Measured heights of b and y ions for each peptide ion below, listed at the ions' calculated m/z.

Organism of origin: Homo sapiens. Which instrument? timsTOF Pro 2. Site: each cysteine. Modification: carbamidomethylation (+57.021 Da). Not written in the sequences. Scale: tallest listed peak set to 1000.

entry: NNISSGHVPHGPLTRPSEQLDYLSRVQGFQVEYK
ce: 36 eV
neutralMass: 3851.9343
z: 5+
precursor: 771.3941
mz, Int., Annotation
670.852, 1000, y(11)^2+
1143.574, 981, y(19)^2+
229.093, 833, b(2)
710.322, 731, b(7)
310.176, 551, y(2)
1097.563, 429, y(9)
439.219, 391, y(3)
870.436, 346, y(7)
342.177, 301, b(3)
809.390, 276, b(8)
429.209, 179, b(4)
END

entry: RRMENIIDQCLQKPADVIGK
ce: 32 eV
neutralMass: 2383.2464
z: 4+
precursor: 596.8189
mz, Int., Annotation
699.404, 1000, y(7)
658.814, 601, b(10)^2+
927.477, 554, b(15)^2+
779.385, 536, b(12)^2+
416.287, 425, y(4)
578.798, 421, b(9)^2+
514.769, 399, b(8)^2+
457.255, 388, b(7)^2+
715.356, 363, b(11)^2+
736.382, 353, y(13)^2+
800.420, 353, b(6)
602.351, 317, y(6)
843.432, 252, b(13)^2+
827.499, 194, y(8)
1068.641, 191, y(10)
END

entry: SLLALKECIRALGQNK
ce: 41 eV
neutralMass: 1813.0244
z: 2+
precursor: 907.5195
mz, Int., Annotation
314.207, 1000, b(3)
385.245, 658, b(4)
1316.710, 530, y(11)
1368.803, 342, b(12)
899.542, 171, y(8)
END

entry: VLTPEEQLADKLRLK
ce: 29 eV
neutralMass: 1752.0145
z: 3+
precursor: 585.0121
mz, Int., Annotation
720.414, 1000, y(12)^2+
770.938, 678, y(13)^2+
329.242, 526, y(5)^2+
213.160, 467, b(2)
827.480, 422, y(14)^2+
772.504, 400, y(6)
416.298, 363, y(3)
314.207, 322, b(3)
657.477, 322, y(5)
607.367, 311, y(10)^2+
529.382, 256, y(4)
671.888, 248, y(11)^2+
843.541, 241, y(7)
956.625, 144, y(8)
542.846, 33, y(9)^2+
END